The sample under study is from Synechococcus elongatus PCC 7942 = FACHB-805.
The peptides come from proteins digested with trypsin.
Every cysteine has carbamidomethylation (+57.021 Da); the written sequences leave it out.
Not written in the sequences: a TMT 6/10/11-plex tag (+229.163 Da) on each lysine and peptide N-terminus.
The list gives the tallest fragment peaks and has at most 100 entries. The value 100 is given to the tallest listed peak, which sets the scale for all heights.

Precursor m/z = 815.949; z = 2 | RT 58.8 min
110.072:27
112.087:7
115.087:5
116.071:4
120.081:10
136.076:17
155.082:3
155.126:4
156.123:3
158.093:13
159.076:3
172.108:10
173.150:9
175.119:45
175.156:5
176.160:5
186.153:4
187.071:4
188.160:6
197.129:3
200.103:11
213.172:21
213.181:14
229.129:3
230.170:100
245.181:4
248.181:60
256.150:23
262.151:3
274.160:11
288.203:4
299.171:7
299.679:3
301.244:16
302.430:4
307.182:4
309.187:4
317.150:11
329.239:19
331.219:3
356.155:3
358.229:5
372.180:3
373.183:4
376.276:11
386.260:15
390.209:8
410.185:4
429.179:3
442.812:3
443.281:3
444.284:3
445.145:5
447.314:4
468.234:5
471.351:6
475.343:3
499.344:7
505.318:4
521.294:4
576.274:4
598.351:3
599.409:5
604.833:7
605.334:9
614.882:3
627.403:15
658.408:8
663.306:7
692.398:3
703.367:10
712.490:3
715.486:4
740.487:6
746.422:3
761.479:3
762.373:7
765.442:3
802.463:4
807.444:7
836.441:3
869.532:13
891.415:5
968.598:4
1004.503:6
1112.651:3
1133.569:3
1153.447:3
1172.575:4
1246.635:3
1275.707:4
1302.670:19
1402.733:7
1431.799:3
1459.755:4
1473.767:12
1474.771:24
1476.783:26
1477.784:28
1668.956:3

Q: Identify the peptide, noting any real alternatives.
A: VGLQIEVSGEQSR (99%)

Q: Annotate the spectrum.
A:
230.170	cleaved tag
175.119	y1
329.239	b1
1302.670	y12
301.244	a1
627.403	b4
386.260	b2
869.532	b6
158.093	y1-NH3
390.209	y3
807.444	p-NH3++
112.087	Imm-R-NH3
499.344	b3
663.306	y6
762.373	y7
299.171	internal GLQ
1004.503	y9
740.487	b5
471.351	a3
891.415	y8
599.409	a4
373.183	y3-NH3
968.598	b7
576.274	y5
1112.651	b9
262.151	y2
712.490	a5